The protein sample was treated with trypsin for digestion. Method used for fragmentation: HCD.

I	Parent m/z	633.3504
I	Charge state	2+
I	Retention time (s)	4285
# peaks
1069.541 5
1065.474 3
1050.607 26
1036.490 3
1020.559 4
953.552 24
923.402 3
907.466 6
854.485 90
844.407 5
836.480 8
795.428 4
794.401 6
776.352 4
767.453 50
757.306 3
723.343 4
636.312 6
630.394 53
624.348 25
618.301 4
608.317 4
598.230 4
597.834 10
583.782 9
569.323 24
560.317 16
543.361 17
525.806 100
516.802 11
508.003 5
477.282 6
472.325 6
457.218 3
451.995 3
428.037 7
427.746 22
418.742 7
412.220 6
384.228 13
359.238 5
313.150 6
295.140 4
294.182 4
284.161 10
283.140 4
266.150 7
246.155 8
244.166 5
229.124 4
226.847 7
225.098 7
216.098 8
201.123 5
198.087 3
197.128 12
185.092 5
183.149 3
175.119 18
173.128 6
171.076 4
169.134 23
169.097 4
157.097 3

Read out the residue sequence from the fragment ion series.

The neutral mass is 1264.686 Da for the 2+ precursor at m/z 633.3504.

Take water plus a proton (19.018) as the start and read the y series from the C-terminus:
y1 175.119: +156.101 = R
y2 246.155: +71.036 = A
y3 359.238: +113.083 = L/I
y4 472.325: +113.087 = L/I
y5 543.361: +71.036 = A
y6 630.394: +87.033 = S
y7 767.453: +137.059 = H
y8 854.485: +87.032 = S
y9 953.552: +99.067 = V
y10 1050.607: +97.055 = P
Going from the last y ion to the whole peptide (MH+): 215.09 = possibly N + T, or Q + S (order not shown)

The b series goes from the N-terminus, and its starting value is a proton (1.007):
b 216.098: +215.091 = possibly N + T, or Q + S (order not shown)
b 313.150: +97.052 = P
b 412.220: +99.070 = V
b 636.312: +224.092 = possibly H + S (order not shown)
b 723.343: +87.031 = S
b 907.466: +184.123 = possibly A + L/I (order not shown)
Subtract the last b ion from the whole peptide (MH+, less water): 340.22 = a stretch of undetermined residues

These singly charged ions give only part of the sequence: (215.091 Da)PVSHSALLAR. L = Leu or Ile.

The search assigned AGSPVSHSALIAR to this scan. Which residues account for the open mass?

Gap 215.091 -> AGS (215.091)
Whole peptide: calculated 1264.689 Da, measured 1264.686.

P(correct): 99%
Annotated peaks: int(SP-28) = 157.097 | int(PV-28) = 169.134 | y(1) = 175.119 | int(SP) = 185.092 | int(PV) = 197.128 | b(3)-18 = 198.087 | b(3) = 216.098 | int(SH) = 225.098 | y(2) = 246.155 | int(SPV-18) = 266.150 | int(SPV) = 284.161 | b(4)-18 = 295.140 | b(4) = 313.150 | y(3) = 359.238 | y(7)^2+ = 384.228 | b(5) = 412.220 | y(8)-18^2+ = 418.742 | y(8)^2+ = 427.746 | y(4) = 472.325 | y(9)^2+ = 477.282 | y(10)-18^2+ = 516.802 | y(10)^2+ = 525.806 | y(5) = 543.361 | y(11)-18^2+ = 560.317 | y(11)^2+ = 569.323 | y(12)^2+ = 597.834 | a(7) = 608.317 | b(7)-18 = 618.301 | prec-18^2+ = 624.348 | y(6) = 630.394 | b(7) = 636.312 | b(8) = 723.343 | y(7) = 767.453 | y(8)-18 = 836.480 | y(8) = 854.485 | b(10) = 907.466 | y(9) = 953.552 | y(10) = 1050.607